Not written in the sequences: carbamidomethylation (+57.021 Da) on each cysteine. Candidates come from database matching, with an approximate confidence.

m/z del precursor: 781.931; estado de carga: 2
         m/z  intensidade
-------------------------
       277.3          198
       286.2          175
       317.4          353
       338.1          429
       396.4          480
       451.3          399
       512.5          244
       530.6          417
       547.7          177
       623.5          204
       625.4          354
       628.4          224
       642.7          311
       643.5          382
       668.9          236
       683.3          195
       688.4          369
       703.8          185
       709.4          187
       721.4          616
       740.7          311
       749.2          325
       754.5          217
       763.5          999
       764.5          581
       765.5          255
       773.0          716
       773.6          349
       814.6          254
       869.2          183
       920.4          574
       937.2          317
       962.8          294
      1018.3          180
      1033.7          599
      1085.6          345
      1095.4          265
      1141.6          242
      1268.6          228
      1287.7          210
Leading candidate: IDTTVLQANGVLYR
Chance of being right: 90%
Formula: C69H115N19O22
Calculated mass: 1561.8464 Da
Intensity explained: 38%
Precursor neutral mass: 1561.847 Da
Order not shown by the fragments: I1-V5, Q7-A8, N9-V11, Y13-R14
Peak identities: 338.1 y(2) | 451.3 y(3) | 721.4 y(6) | 920.4 y(8) | 1033.7 y(9) | 530.6 b(5) | 643.5 b(6) | 512.5 b(5)-18 | 625.4 b(6)-18 | 754.5 b(7)-17 | 814.6 a(8) | 773.0 precursor-18(2+)

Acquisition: Taxonomy: Verticillium longisporum. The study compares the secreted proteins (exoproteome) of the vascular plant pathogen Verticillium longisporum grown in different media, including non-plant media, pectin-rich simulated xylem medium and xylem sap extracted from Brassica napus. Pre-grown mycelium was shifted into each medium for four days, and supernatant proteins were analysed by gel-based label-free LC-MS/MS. Experimental condition: strain: Vl43; material: culture supernatant (exoproteome); medium: simulated xylem medium; time: 4 days in test medium after 4 days pre-culture. The protein sample was treated with trypsin for digestion. Which instrument and fragmentation? LTQ Orbitrap Velos and CID. The fragment scans are low resolution (about ±0.5 m/z).